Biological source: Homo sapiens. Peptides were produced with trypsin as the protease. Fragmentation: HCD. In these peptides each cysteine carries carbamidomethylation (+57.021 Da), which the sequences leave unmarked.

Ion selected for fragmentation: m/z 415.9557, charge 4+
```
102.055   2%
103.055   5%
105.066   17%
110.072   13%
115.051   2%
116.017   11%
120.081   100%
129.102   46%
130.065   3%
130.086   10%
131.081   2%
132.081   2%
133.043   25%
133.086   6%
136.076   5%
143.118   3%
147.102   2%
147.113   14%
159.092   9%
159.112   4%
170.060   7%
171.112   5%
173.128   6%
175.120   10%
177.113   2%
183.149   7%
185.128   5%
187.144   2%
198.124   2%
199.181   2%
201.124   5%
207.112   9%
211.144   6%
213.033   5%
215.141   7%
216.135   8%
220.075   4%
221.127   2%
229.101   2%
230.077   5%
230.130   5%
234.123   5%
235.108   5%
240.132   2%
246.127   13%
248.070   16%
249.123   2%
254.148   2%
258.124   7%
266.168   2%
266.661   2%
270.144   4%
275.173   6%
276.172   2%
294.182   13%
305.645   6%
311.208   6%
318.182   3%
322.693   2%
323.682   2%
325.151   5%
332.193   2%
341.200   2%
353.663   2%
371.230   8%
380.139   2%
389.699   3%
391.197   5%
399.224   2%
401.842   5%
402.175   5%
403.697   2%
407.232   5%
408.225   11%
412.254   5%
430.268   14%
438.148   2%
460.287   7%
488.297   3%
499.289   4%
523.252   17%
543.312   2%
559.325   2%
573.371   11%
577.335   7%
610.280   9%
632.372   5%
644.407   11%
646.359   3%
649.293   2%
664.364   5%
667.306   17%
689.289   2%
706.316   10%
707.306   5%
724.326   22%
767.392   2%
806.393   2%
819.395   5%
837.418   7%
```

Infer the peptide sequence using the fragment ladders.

The precursor ion (m/z 415.9557, charge 4+) has a neutral mass of 1659.794 Da.

y ladder (C-terminus first), start = water + proton (19.018):
y1 147.113: +128.095 = K
y2 294.182: +147.069 = F
y3 408.225: +114.043 = N
y4 523.252: +115.027 = D
y5 610.280: +87.028 = S
y6 667.306: +57.026 = G
y7 724.326: +57.020 = G
y8 837.418: +113.092 = L/I
Final y -> MH+: 823.38 = residues not identified by this step

With a proton (1.007) as the starting point, the b ladder from the N-terminus reads:
b2 216.135: +215.128 = a gap that fits K + S (order open)
b4 430.268: +214.133 = a gap that fits L/I + T (order open)
b5 577.335: +147.067 = F
b6 664.364: +87.029 = S

Between the cleavages of b 664.364 and y 837.418, by the precursor mass: 160.03 = C(+57.02)

These singly charged ions give only part of the sequence: <gap 215.128><gap 214.133>FSCLGGSDNFK. I and L are not distinguished.

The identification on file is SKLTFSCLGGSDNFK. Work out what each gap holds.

SK weighs 215.127, for the gap of 215.128.
LT weighs 214.132, for the gap of 214.133.
Whole peptide: calculated 1659.793 Da, measured 1659.794.

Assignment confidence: very high
Marked peaks: y(1) = 147.113, y(2) = 294.182, y(3) = 408.225, y(4) = 523.252, y(5) = 610.280, y(5)++ = 305.645, y(6) = 667.306, y(7) = 724.326, y(8) = 837.418, b(2) = 216.135, b(4) = 430.268, b(5) = 577.335, b(6) = 664.364, y(1)-H2O = 129.102, y(1)-NH3 = 130.086, y(2)-H2O = 276.172, y(3)-NH3 = 391.197, y(6)-H2O = 649.293, y(6)-H2O++ = 325.151, y(7)-H2O = 706.316, y(7)-NH3 = 707.306, y(7)-H2O++ = 353.663, y(8)-H2O = 819.395, b(2)-H2O = 198.124, b(3)-H2O = 311.208, b(4)-H2O = 412.254, b(5)-H2O = 559.325, b(6)-H2O = 646.359, b(6)-H2O++ = 323.682, b(7)-H2O = 806.393, b(7)-H2O++ = 403.697, internal GG = 115.051, internal LG-CO = 143.118, internal LG = 171.112, internal LT-CO = 187.144, internal FS-CO = 207.112, internal LT = 215.141, internal SC-CO = 220.075, internal TF-CO = 221.127, internal DN = 230.077, internal FS = 235.108, internal SC = 248.070, internal TF = 249.123, immonium F = 120.081, immonium C(cam) = 133.043